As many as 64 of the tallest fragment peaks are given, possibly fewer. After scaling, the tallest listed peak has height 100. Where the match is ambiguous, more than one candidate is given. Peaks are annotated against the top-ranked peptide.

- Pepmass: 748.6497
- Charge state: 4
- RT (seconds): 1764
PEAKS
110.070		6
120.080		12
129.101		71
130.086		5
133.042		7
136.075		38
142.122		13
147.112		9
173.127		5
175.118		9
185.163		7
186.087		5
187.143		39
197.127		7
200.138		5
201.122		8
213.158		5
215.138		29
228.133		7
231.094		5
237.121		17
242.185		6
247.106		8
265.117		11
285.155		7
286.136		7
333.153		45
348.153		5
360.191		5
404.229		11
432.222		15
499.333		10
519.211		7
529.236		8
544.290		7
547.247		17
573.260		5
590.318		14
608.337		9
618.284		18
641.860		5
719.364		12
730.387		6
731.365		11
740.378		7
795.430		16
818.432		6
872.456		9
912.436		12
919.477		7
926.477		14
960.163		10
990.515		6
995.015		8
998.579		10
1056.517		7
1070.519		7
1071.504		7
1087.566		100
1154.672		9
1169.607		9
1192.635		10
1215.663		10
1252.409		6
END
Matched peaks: 175.118 y1; 590.318 y6; 719.364 y7; 360.191 y7++; 818.432 y8; 919.477 y9; 990.515 y10; 1087.566 y11; 544.290 y11++; 1215.663 y12; 608.337 y12++; 995.015 y20++; 1192.635 y24++; 795.430 y24+++; 926.477 y27+++; 960.163 y28+++; 215.138 b2; 197.127 b2-H2O; 187.143 a2; 173.127 int. TV-CO; 201.122 int. TV; 231.094 int. TE; 237.121 int. TY-CO; 242.185 int. LK; 247.106 int. TY-H2O; 265.117 int. TY; 136.075 immonium Y
What it could be:
* ITYTEPGLKGDTATNTLKPATVESGATVR, probability 0.90
Formula: C129H215N35O46; Calculated monoisotopic mass: 2990.5560 Da; Cleavages seen: 12 of 28; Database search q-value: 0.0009

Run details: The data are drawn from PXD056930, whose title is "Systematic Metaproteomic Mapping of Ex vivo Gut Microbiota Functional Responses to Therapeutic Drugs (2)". Sample details: organism: human gut metagenome; material: feces (ex vivo cultured gut microbiota). Proteins were cut into peptides with trypsin. Fragmentation: HCD; instrument: Orbitrap Exploris 480.